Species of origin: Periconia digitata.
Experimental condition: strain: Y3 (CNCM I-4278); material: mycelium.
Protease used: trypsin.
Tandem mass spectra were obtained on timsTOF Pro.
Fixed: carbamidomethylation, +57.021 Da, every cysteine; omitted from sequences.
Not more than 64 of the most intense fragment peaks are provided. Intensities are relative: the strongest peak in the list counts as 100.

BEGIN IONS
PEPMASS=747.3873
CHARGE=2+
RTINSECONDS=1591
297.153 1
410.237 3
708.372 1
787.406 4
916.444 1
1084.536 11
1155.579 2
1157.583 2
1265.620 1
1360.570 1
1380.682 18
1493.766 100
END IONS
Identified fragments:
| m/z | ion |
|---|---|
| 787.406 | y7 |
| 916.444 | y8 +E |
| 1084.536 | y10 +PA |
| 1155.579 | y11 +A |
| 1380.682 | y13 +PQ |
| 410.237 | b4 |
| 1265.620 | y12-H2O |
| 1493.766 | prec |
| 297.153 | internal-PQA |
Peptide call: IPQAPAEPSMPLSR (90%)
Mods: none | Theoretical neutral mass: 1492.7708 Da | Precursor mass error: -7.2 ppm | Species: Periconia digitata | Observed mass: 1492.760 Da